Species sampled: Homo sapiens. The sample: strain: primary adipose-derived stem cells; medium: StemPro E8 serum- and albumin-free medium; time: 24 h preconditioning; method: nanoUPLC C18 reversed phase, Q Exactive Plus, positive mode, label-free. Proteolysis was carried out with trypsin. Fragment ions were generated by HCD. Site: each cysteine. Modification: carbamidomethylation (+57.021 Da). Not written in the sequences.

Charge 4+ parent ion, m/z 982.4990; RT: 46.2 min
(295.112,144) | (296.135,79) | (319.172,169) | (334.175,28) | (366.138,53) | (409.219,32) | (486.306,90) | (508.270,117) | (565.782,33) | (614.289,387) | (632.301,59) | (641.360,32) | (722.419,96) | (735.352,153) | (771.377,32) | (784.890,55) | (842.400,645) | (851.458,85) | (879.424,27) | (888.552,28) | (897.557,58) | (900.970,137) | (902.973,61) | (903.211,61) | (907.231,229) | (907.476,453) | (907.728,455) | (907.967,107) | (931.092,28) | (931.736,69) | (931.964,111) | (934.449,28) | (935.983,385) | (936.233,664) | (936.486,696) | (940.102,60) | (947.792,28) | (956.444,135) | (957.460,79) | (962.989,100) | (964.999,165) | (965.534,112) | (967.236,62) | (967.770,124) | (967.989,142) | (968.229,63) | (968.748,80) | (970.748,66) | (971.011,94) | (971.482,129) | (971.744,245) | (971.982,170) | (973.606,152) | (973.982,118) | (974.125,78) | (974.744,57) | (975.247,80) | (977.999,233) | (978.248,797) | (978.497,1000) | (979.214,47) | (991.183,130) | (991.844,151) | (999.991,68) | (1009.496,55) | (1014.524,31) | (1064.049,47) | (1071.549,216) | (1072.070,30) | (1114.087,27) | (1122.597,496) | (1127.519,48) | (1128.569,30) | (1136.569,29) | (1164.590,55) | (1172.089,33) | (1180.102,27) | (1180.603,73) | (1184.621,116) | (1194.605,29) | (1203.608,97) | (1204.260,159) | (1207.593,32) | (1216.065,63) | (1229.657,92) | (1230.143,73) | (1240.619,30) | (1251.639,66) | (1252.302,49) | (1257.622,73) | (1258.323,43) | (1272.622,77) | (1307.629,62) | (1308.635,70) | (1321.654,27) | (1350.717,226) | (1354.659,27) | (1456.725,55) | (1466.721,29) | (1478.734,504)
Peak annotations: y3 319.17; y6 632.30; y9 2+ 508.27; y16 2+ 900.97; y17 2+ 965.00; y19 2+ 1072.07; y20 2+ 1122.60; y21 2+ 1180.10; y22 2+ 1229.66; y24 2+ 1350.72; y26 3+ 991.18; y32 4+ 907.23; y33 4+ 935.98; b9 956.44; b11 2+ 614.29; b13 2+ 735.35; b14 2+ 784.89; b15 2+ 842.40; b18 2+ 999.99; b19 2+ 1064.05; b22 2+ 1207.59; b26 2+ 1456.73; b26 3+ 971.48; b27 3+ 1009.50; b32 3+ 1203.61; b34 3+ 1251.64; y7-NH3 771.38; y11-NH3 1240.62; y20-NH3 2+ 1114.09; b17-H2O 2+ 934.45; p-H2O 4+ 978.00; p-NH3 4+ 978.25; y32 4+ 13C 907.48; y32 4+ 13C2 907.73; y33 4+ 13C 936.23; y33 4+ 13C2 936.49; p-NH3 4+ 13C 978.50; y21 2+ 13C 1180.60
Interpretation: ADDANVVRDRDLEVDTTLKSLSQQIENIRSPEGSR [0.90]
Chemical formula: C161H272N52O62
Mass error: -1.5 ppm
Protein match: Collagen alpha-1(I) chain (COL1A1, P02452)
Protein positions: 1218-1252
Precursor neutral mass: 3925.967 Da
Order taken from the database: A1-D2, A4-D9, R10-D11, L12-E13, T17-L18, S20-S22, Q23-E26, I28-R29, S30-E32, G33-S34